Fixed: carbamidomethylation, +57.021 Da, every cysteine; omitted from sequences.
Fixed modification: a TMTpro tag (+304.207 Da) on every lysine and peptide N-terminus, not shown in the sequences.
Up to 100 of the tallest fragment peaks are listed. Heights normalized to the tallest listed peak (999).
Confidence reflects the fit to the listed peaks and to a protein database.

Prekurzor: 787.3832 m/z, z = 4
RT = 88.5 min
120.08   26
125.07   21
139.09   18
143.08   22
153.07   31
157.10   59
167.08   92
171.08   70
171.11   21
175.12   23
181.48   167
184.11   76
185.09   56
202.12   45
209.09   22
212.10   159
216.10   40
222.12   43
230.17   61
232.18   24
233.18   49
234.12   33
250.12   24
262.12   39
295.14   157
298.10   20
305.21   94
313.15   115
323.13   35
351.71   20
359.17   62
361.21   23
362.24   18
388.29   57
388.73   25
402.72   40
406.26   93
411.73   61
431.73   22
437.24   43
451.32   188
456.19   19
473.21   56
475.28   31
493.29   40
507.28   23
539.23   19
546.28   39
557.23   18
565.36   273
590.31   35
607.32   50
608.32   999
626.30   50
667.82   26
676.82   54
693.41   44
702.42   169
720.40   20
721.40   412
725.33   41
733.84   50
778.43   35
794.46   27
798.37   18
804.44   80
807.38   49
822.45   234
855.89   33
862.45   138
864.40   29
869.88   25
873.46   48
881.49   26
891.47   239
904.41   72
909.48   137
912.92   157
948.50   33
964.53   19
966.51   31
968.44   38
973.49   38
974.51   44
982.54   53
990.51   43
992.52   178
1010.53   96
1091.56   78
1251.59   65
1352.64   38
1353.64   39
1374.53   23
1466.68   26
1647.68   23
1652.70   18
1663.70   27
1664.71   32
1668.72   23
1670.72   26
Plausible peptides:
1) TSDLTSTPSQPNFNTCTQCHNK, probability 0.99
Modifications: only the fixed ones
Formula: C118[13C]14H210N34[15N]4O46S2
Precursor error: -0.5 ppm
Assignments: {"b3": 608.32, "b4": 721.40, "y2": 565.36, "b6-18": 891.47, "b5": 822.45, "y1": 451.32, "b7-18": 992.52, "y3": 702.42, "internal PN": 212.10, "internal PSQ-18": 295.14, "y12(2+)": 912.92, "y4": 862.45, "b6": 909.48, "internal PSQ": 313.15, "b7": 1010.53, "tag ion": 305.21, "b1": 406.26, "internal PS-18": 167.08, "b5-18": 804.44, "y6": 1091.56, "internal PN-28": 184.11, "y12-17(2+)": 904.41, "y7": 1251.59, "internal PNF": 359.17, "internal PS-28": 157.10, "internal PNFN": 473.21, "internal PS": 185.09, "y8(2+)": 676.82, "a7": 982.54, "y9(2+)": 733.84, "y7(2+)": 626.30, "y10(2+)": 807.38, "a4": 693.41, "y5": 990.51, "y9-17(2+)": 725.33, "internal SQ": 216.10, "b2": 493.29, "internal NF": 262.12, "y8+i": 1353.64, "y6(2+)": 546.28, "y5-17": 973.49, "y8": 1352.64, "y13-17(2+)": 968.44, "b3-18": 590.31, "internal NF-28": 234.12, "y11-17(2+)": 855.89, "b2-18": 475.28, "y11(2+)": 864.40, "a5": 794.46, "imm(F)": 120.08, "a6": 881.49, "y8-18(2+)": 667.82, "y9": 1466.68, "y4(2+)": 431.73, "internal CH": 298.10, "y3(2+)": 351.71, "y10-18(2+)": 798.37}

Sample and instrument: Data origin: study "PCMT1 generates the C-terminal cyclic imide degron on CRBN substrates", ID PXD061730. Organisms in this study: Homo sapiens and Mus musculus. enzyme=trypsin. Spectra from Orbitrap Eclipse, fragmentation method HCD.